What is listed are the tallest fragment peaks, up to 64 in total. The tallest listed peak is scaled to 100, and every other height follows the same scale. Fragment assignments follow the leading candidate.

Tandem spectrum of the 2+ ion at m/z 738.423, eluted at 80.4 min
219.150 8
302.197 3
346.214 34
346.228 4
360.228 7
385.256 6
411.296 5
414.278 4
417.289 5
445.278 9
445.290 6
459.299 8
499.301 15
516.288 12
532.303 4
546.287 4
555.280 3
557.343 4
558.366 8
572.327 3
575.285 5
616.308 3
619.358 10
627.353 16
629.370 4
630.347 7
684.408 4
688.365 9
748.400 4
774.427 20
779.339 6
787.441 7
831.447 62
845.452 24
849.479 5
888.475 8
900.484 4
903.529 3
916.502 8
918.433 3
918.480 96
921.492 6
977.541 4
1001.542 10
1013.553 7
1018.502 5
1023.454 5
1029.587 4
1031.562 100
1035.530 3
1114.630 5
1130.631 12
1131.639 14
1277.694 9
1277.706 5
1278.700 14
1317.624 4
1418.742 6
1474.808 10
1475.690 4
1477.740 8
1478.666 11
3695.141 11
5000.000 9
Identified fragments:
385.256	y3 +PLR
499.301	y4 +N
627.353	y5 +Q
774.427	y6 +F
831.447	y7 +G
918.480	y8 +S
1031.562	y9 +L
516.288	y9^2
1130.631	y10 +V
1277.706	y11 +F
346.214	b3 +VVF
445.278	b4 +V
558.366	b5 +L
849.479	b8 +SGF
977.541	b9 +Q
900.484	y8-H2O
1013.553	y9-H2O
630.347	y11-H2O^2
684.408	b7-H2O
417.289	a4
360.228	internal FVL
459.299	internal VFVL
1131.639	y10 isotope
Proposed peptide: VVFVLSGFQNPLR - high, 99%
Modified residues: none; Chemical formula: C70H110N18O17; Monoisotopic mass: 1474.8296 Da; Bond coverage: 9 of 12; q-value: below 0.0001; Order not fixed by the main ion series: P11-R13

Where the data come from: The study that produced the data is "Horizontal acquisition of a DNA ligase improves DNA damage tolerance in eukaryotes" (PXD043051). Sample origin: Adineta vaga. Sample details: material: whole animal soluble protein extract. Enzyme used for proteolysis: trypsin. Mass spectrometer: timsTOF Pro.